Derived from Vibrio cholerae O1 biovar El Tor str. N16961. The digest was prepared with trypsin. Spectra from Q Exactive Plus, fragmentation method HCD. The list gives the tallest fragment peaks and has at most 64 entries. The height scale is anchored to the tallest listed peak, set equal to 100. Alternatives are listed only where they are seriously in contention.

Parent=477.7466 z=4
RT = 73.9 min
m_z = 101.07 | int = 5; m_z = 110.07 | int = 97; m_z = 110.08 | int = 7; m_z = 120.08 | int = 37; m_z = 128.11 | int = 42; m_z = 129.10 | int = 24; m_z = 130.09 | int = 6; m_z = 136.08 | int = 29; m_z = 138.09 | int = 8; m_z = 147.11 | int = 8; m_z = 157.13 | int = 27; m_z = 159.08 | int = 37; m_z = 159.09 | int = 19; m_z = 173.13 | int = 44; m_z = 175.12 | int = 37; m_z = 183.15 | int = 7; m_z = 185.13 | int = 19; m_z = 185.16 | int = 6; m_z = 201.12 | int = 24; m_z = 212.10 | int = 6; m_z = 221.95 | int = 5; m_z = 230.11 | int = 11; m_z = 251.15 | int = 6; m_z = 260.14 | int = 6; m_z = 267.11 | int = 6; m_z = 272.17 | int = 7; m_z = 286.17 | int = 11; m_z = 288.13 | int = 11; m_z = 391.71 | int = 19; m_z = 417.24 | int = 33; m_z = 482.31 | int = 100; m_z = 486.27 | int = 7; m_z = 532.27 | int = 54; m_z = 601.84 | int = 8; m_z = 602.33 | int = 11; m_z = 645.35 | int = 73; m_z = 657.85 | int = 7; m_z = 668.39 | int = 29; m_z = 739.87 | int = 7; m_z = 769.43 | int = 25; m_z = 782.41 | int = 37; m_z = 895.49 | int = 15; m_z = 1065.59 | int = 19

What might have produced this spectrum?
VTGATM[Oxidation]EHGLLHIDLER
Posterior probability: 99%

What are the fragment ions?
110.07 H immonium, 159.08 int TG, 173.13 a2+, 175.12 y1+, 201.12 b2+, 212.10 int TGA-H2O, 230.11 int TGA, 251.15 int LH, 267.11 int EH, 391.71 y6++, 417.24 y3+, 532.27 y4+, 601.84 y10++, 645.35 y5+, 657.85 y11-NH3++, 739.87 y12++, 782.41 y6+, 895.49 y7+, 1065.59 y9+

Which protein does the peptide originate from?
16 kDa heat shock protein A (VC_0018, Q9KVX0), residues 107 to 123.